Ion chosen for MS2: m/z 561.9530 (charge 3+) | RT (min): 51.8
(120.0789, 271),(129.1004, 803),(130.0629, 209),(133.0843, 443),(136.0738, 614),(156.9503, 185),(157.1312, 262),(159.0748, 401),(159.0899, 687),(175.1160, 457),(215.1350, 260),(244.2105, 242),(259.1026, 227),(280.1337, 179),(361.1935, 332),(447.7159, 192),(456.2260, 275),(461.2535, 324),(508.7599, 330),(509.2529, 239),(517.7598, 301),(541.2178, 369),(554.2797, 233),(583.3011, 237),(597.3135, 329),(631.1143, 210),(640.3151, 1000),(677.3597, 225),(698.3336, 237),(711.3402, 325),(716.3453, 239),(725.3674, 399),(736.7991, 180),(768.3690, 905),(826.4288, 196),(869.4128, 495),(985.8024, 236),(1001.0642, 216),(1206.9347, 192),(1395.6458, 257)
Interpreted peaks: {"imm. F": 120.0789, "b2": 159.0748, "y1": 175.1160, "y14 3+": 509.2529, "y4": 583.3011, "y5": 640.3151, "b7-H2O": 698.3336, "y6": 711.3402, "b7": 716.3453, "y7": 768.3690, "y8": 869.4128}
Peptide: TGNKDLSVTGAGFNFR - 0.90
Chemical formula: C73H114N22O24
Bonds covered: 8 of 15
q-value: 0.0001
Measured neutral mass: 1682.837 Da

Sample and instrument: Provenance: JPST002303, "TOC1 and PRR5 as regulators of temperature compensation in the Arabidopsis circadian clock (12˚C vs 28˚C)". The sample derives from Arabidopsis thaliana. The peptides result from digestion with trypsin. Note that the data were acquired on Orbitrap Exploris 480 with HCD fragmentation.